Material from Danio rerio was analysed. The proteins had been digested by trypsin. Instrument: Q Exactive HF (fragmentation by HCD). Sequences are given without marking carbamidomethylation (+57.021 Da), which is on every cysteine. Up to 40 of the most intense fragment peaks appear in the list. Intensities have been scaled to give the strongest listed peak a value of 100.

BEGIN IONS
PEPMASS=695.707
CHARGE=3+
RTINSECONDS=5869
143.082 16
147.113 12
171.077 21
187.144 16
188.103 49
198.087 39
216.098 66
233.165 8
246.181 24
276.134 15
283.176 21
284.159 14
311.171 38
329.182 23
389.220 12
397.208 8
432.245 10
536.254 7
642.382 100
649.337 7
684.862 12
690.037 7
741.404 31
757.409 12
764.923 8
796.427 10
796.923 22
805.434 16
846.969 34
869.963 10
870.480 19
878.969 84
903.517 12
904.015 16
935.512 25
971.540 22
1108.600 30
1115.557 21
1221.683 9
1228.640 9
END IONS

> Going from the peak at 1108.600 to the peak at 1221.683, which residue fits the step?
Subtraction gives 113.083, which matches the residue mass of leucine or isoleucine (L/I) (113.084).

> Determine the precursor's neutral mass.
Subtract 1.00728 from the m/z and multiply the result by 3: 2084.099 Da.

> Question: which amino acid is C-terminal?
Lysine, written K.

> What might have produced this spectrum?
NTIFQLM(+15.99)IHTLDPLGEVK - 99%

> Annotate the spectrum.
147.11 [y1]; 188.10 [a2]; 198.09 [b2-H2O]; 216.10 [b2]; 246.18 [y2]; 276.13 [FQ internal]; 311.17 [b3-H2O]; 329.18 [b3]; 389.22 [IFQ internal]; 397.21 [PLGE internal]; 432.25 [y4]; 536.25 [FQLM(+15.99) internal]; 642.38 [y6]; 684.86 [y12++]; 690.04 [precursor-NH3+++]; 741.40 [y13++]; 757.41 [y7]; 796.43 [y14-H2O++]; 796.92 [y14-NH3++]; 805.43 [y14++]; 846.97 [y15-CH4SO++]; 869.96 [y15-H2O++]; 878.97 [y15++]; 903.52 [y16-CH4SO++]; 904.02 [y16-CH4SO++ 13C]; 935.51 [y16++]; 971.54 [y9]; 1108.60 [y10]; 1221.68 [y11]

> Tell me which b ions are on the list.
b2 and b3.

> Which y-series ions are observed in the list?
y1, y2, y4, y6, y7, y9, y10, y11, y12, y13, y14, y15 and y16.